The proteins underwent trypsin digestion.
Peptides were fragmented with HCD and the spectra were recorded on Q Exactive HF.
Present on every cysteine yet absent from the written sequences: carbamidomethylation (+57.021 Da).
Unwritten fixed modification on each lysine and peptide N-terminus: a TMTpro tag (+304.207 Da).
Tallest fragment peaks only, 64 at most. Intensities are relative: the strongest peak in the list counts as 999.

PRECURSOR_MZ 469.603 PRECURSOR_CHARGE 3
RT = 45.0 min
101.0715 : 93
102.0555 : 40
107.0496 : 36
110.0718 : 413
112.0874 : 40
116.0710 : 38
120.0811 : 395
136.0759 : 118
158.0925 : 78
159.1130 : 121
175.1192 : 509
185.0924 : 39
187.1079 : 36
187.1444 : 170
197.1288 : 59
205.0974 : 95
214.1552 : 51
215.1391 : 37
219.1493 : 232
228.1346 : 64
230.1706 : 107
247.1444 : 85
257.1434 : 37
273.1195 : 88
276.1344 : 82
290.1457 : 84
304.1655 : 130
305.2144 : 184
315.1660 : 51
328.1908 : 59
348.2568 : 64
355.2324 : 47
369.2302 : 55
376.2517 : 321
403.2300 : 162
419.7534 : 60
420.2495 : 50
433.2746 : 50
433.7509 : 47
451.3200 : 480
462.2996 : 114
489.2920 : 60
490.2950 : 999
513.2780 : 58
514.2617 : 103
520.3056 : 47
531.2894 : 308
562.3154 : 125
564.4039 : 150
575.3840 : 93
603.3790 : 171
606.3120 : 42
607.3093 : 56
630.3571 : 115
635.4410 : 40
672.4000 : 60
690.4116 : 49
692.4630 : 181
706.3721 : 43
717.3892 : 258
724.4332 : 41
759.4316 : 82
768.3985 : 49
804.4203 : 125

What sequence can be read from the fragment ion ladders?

For the precursor at m/z 469.603 in charge state 3+, the neutral mass is 1405.787 Da.

y ions, from the C-terminus, starting at water plus a proton (19.018):
y1 175.1192: +156.1014 = R
y2 290.1457: +115.0265 = D
y3 403.2300: +113.0843 = L/I
y4 531.2894: +128.0594 = Q
y5 630.3571: +99.0677 = V
y6 717.3892: +87.0321 = S
y7 804.4203: +87.0311 = S
Mass difference, last y ion to MH+: 602.37 = an open gap

The b series is read from the N-terminus and starts from a proton (1.007):
b1 376.2517: +375.2444 = A with the terminal +304.21
b2 490.2950: +114.0433 = N
b3 603.3790: +113.0840 = L/I
b4 690.4116: +87.0326 = S

The match is the peptide ANLSSVQIDR. Its calculated mass is 1405.785 Da. The mass differences alone cannot distinguish L from I.

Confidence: very strong, 99%
Peak labels: 175.1192 = y1, 290.1457 = y2, 403.2300 = y3, 531.2894 = y4, 630.3571 = y5, 717.3892 = y6, 804.4203 = y7, 376.2517 = b1, 490.2950 = b2, 603.3790 = b3, 690.4116 = b4, 158.0925 = y1-NH3, 273.1195 = y2-NH3, 513.2780 = y4-H2O, 514.2617 = y4-NH3, 257.1434 = y4-H2O++, 672.4000 = b4-H2O, 759.4316 = b5-H2O, 348.2568 = a1, 462.2996 = a2, 575.3840 = a3, 159.1130 = int(SV-CO), 187.1079 = int(SV), 228.1346 = int(NL), 315.1660 = int(NLS), 101.0715 = immonium Q, 112.0874 = immonium R-NH3, 305.2144 = tag ion